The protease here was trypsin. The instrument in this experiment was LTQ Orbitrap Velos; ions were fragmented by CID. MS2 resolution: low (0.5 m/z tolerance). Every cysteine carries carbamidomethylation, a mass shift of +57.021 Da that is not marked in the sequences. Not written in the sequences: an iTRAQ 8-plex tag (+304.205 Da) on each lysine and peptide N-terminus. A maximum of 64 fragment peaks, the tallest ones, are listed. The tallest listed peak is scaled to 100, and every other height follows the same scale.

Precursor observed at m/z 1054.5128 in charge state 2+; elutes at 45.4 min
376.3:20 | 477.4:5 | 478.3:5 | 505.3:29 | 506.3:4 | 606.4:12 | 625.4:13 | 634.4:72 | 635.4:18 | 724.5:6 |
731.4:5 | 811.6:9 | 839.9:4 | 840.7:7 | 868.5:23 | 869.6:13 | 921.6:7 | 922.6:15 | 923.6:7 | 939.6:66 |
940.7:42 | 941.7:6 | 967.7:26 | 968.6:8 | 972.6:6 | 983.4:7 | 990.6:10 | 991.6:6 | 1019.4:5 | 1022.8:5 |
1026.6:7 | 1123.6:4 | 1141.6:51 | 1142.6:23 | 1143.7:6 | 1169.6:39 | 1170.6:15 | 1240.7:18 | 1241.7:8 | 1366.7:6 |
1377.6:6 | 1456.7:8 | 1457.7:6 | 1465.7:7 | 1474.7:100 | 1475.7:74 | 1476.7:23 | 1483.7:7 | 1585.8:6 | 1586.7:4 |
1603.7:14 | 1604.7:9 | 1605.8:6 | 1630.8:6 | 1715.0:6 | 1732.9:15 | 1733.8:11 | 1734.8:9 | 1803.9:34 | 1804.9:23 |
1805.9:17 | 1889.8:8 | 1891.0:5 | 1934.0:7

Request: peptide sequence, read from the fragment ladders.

The precursor ion at m/z 1054.5128 carries charge 2+, so its neutral mass is 2107.011 Da.

Reading from the C-terminal end, the y series starts at water plus a proton (19.018):
y 478.3: +459.3 = a stretch that the mass alone does not identify
y 625.4: +147.1 = F
y 724.5: +99.1 = V
y 811.6: +87.1 = S
y 939.6: +128.0 = Q
y 1141.6: +202.0 = maybe A + M, or D + S, or T + T; order not shown
y 1240.7: +99.1 = V
y 1377.6: +136.9 = H
y 1474.7: +97.1 = P
y 1603.7: +129.0 = E
y 1732.9: +129.2 = E
Mass difference, last y ion to MH+: 375.1 = A with the terminal +304.21

b series, read from the N-terminus, starting from a proton (1.007):
b1 376.3: +375.3 = A with the terminal +304.21
b2 505.3: +129.0 = E
b3 634.4: +129.1 = E
b4 731.4: +97.0 = P
b5 868.5: +137.1 = H
b 1169.6: +301.1 = maybe D + W; order not shown
b 1483.7: +314.1 = maybe Q + W; order not shown
b 1630.8: +147.1 = F
b 1934.0: +303.2 = maybe F + R, or M(+15.99) + R; order not shown
Spacing between the final b ion and MH+ minus water: 156.0 = R

Together the steps give AEEPHV[202.0 Da]QSVF[303.2 Da]R, with each open stretch written as its mass.

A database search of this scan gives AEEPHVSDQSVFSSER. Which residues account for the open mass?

202.0: SD, 202.059 by calculation
303.2: SSE, 303.107 by calculation
Whole peptide: calculated 2107.012 Da, measured 2107.011.

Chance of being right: 99%
Fragment matches: 478.3 is y4, 625.4 is y5 +F, 724.5 is y6 +V, 811.6 is y7 +S, 939.6 is y8 +Q, 1141.6 is y10 +SD, 1240.7 is y11 +V, 1377.6 is y12 +H, 1474.7 is y13 +P, 1603.7 is y14 +E, 1732.9 is y15 +E, 376.3 is b1 +A, 505.3 is b2 +E, 634.4 is b3 +E, 731.4 is b4 +P, 868.5 is b5 +H, 1169.6 is b8 +VSD, 1483.7 is b11 +QSV, 1630.8 is b12 +F, 1934.0 is b15 +SSE, 921.6 is y8-H2O, 1123.6 is y10-H2O, 1456.7 is y13-H2O, 1585.8 is y14-H2O, 1715.0 is y15-H2O, 1366.7 is b10-H2O, 1465.7 is b11-H2O, 477.4 is a2, 606.4 is a3, 1026.6 is a7, 967.7 is b6 or b15 2+, 506.3 is b2 isotope, 635.4 is b3 isotope, 869.6 is b5 isotope, 940.7 is y8 isotope, 1142.6 is y10 isotope, 1170.6 is b8 isotope, 1241.7 is y11 isotope, 1475.7 is y13 isotope, 1604.7 is y14 isotope, 1733.8 is y15 isotope